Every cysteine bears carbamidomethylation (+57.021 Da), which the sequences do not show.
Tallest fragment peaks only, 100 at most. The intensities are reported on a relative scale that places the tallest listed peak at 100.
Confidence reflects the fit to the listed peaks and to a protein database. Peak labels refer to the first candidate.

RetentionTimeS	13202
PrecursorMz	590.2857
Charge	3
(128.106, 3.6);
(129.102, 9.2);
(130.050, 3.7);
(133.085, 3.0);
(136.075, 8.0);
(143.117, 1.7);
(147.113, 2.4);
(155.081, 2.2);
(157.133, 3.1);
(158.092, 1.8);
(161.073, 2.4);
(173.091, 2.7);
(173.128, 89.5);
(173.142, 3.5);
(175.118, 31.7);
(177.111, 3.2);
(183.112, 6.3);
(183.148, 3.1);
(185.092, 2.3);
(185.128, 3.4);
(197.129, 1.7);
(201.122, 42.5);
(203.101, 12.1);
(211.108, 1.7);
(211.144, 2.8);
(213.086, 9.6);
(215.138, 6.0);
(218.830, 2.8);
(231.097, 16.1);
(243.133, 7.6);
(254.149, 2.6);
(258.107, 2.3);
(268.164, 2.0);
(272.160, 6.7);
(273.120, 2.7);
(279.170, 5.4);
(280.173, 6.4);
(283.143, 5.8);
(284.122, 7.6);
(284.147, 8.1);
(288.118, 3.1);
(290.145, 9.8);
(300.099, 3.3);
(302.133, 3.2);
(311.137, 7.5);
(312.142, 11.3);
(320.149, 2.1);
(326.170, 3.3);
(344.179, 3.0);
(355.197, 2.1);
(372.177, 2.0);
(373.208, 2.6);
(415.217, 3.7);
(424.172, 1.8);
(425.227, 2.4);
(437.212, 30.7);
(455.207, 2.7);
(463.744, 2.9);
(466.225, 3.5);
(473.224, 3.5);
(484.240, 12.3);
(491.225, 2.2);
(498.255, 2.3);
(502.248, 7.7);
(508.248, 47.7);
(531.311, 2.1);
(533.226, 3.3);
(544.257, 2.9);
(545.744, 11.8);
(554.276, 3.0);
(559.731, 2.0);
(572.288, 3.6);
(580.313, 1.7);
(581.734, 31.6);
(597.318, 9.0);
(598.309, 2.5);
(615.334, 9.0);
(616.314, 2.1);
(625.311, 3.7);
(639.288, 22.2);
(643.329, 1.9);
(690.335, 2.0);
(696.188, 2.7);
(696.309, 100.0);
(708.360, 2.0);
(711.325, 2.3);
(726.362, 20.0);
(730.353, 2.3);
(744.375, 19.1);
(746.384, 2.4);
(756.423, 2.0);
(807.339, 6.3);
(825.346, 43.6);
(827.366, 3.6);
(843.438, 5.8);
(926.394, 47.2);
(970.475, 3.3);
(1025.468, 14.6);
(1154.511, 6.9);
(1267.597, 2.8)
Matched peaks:
m/z 175.118: y1
m/z 290.145: y2
m/z 437.212: y3
m/z 508.248: y4
m/z 639.288: y5
m/z 320.149: y5²⁺
m/z 696.309: y6
m/z 825.346: y7
m/z 926.394: y8
m/z 1025.468: y9
m/z 1154.511: y10
m/z 1267.597: y11
m/z 201.122: b2
m/z 272.160: b3
m/z 373.208: b4
m/z 502.248: b5
m/z 615.334: b6
m/z 744.375: b7
m/z 843.438: b8
m/z 158.092: y1-NH3
m/z 273.120: y2-NH3
m/z 491.225: y4-NH3
m/z 807.339: y7-H2O
m/z 183.112: b2-H2O
m/z 254.149: b3-H2O
m/z 355.197: b4-H2O
m/z 484.240: b5-H2O
m/z 597.318: b6-H2O
m/z 726.362: b7-H2O
m/z 173.128: a2
m/z 155.081: int(AT-H2O)
m/z 157.133: int(LA-CO)
m/z 173.091: int(AT)
m/z 185.128: int(LA)
m/z 203.101: int(TE-CO)
m/z 213.086: int(TE-H2O)
m/z 215.138: int(EL-CO)
m/z 231.097: int(TE)
m/z 243.133: int(EL)
m/z 284.122: int(ATE-H2O)
m/z 288.118: int(TEG)
m/z 302.133: int(ATE)
m/z 326.170: int(TEL-H2O)
m/z 344.179: int(TEL)
m/z 372.177: int(ELE)
m/z 415.217: int(LATE)
m/z 473.224: int(TELE)
Peptide matches:
- SLATELEVTEGMAFDR (confident)
PTMs: none | Monoisotopic mass: 1767.8349 Da | Mass error: +0.2 ppm | Share of listed intensity explained: 76% | Bond coverage: 14 of 15 | Neutral mass: 1767.835 Da

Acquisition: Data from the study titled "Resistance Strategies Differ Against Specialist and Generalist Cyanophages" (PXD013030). Sample details: organism: Synechococcus; treatment: cyanophage infection. Enzyme used for proteolysis: trypsin. Instrument used: Q Exactive. Fragmentation used: HCD.